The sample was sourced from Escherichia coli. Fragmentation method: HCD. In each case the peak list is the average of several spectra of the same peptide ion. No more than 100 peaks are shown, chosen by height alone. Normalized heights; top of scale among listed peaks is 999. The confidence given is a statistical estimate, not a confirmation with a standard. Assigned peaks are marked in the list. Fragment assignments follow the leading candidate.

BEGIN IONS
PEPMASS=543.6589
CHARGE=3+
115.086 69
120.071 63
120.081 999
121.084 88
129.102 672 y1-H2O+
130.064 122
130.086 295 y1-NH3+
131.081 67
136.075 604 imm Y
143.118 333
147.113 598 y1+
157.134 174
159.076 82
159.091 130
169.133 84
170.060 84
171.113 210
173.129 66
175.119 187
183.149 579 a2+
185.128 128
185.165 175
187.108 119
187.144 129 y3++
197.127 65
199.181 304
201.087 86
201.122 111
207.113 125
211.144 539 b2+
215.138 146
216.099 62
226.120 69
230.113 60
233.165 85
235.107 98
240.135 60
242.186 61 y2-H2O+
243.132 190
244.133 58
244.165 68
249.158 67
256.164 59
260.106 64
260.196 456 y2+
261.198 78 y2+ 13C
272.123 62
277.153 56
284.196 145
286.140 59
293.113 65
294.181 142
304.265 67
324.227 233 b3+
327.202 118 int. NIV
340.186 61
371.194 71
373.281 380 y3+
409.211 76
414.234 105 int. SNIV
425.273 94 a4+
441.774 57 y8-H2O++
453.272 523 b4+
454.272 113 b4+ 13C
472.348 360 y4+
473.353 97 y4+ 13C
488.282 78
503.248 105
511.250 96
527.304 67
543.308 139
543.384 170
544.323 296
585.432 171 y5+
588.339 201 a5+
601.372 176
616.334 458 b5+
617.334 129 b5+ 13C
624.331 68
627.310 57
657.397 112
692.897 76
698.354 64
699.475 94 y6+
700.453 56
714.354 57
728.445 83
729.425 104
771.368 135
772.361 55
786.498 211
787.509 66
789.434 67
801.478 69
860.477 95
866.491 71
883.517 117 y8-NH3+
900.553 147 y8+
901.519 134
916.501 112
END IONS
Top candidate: PIIEYLNSNIVLLK
Confidence: 99%
Competing matches: n/a
Chemical formula: C77H129N17O21
Calculated monoisotopic mass: 1627.9549 Da
Explained intensity: 46%
Cleavages seen: 11 of 13
From protein: Aconitate hydratase B (acnB, P36683)
Protein positions: 615-628